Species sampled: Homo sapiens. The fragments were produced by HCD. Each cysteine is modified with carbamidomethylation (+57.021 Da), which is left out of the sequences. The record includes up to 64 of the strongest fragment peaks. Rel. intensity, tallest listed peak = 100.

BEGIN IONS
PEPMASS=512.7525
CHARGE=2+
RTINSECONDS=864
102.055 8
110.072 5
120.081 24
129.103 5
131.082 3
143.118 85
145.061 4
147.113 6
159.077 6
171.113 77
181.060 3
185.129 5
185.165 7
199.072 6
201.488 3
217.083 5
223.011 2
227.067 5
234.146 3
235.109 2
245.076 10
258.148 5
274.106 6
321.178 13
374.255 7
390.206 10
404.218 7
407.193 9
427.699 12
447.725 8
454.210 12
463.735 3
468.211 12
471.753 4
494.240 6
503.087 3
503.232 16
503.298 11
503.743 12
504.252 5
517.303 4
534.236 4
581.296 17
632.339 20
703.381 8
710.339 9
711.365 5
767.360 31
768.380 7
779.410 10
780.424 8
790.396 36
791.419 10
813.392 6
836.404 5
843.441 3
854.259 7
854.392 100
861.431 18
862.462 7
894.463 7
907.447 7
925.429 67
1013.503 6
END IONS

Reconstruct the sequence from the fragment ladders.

Given a precursor m/z of 512.7525 and a charge of 2+, the neutral mass equals 1023.490 Da.

Starting from water plus a proton (19.018), the y series reads from the C-terminus:
y1 147.113: +128.095 = K
y2 234.146: +87.033 = S
y3 321.178: +87.032 = S
y4 468.211: +147.033 = M(+15.99)
y5 581.296: +113.085 = L/I
y6 710.339: +129.043 = E
y7 767.360: +57.021 = G
y8 854.392: +87.032 = S
y9 925.429: +71.037 = A
Last y ion to whole peptide (MH+): 99.07 = V

The b series is read from the N-terminus and starts from a proton (1.007):
b2 171.113: +170.106 = a gap consistent with A + V, or G + L/I
b3 258.148: +87.035 = S

Peptide matched to the spectrum: VASGELM[Oxidation]SSK, computed mass 1023.491 Da. Note that the steps do not separate L from I.

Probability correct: 0.99
Peak labels: E immonium at 102.055 | y1-18 at 129.103 | int AS-28 at 131.082 | a2 at 143.118 | int SG at 145.061 | y1 at 147.113 | int AS at 159.077 | b2 at 171.113 | y2 at 234.146 | b3 at 258.148 | int SGE at 274.106 | y3 at 321.178 | y8^2 at 427.699 | y9-18^2 at 454.210 | y4 at 468.211 | precursor-18^2 at 503.743 | y5 at 581.296 | y6 at 710.339 | y7 at 767.360 | y8-64 at 790.396 | y8 at 854.392 | y9-64 at 861.431 | y9 at 925.429